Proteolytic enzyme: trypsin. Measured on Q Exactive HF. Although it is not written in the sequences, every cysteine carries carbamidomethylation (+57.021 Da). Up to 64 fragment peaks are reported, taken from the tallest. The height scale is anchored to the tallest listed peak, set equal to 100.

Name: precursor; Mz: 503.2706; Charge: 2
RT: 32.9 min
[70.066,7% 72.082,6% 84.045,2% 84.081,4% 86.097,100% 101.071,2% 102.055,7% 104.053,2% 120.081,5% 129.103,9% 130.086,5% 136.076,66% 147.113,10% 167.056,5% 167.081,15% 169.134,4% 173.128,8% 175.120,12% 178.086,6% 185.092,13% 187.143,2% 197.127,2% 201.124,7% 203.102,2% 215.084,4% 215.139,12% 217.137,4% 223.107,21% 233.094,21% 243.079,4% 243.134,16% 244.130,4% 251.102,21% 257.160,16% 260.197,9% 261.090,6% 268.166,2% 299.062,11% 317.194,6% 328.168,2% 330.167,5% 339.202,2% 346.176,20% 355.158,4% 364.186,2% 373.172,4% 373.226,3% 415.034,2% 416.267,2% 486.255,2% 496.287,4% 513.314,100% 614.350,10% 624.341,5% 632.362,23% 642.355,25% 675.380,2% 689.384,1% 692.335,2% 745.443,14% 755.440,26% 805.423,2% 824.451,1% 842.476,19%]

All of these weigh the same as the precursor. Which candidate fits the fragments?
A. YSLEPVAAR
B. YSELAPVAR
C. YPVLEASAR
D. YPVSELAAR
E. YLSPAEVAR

Option A.

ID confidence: very strong, 99%
Peaks accounted for: Imm-P = 70.07, Imm-V = 72.08, Imm-E-H2O = 84.05, Imm-L/I = 86.10, Imm-E = 102.06, Imm-Y = 136.08, int. PV-CO = 169.13, int. SL-CO = 173.13, y1 = 175.12, int. PV = 197.13, int. SL = 201.12, int. LE-CO = 215.14, a2 = 223.11, b2-H2O = 233.09, int. LE = 243.13, b2 = 251.10, y5^2 = 257.16, int. PVA = 268.17, y3 = 317.19, int. SLE = 330.17, int. PVAA = 339.20, b3-H2O = 346.18, b3 = 364.19, y5-NH3 = 496.29, y5 = 513.31, y6-H2O = 624.34, y6 = 642.36, y7 = 755.44, y8 = 842.48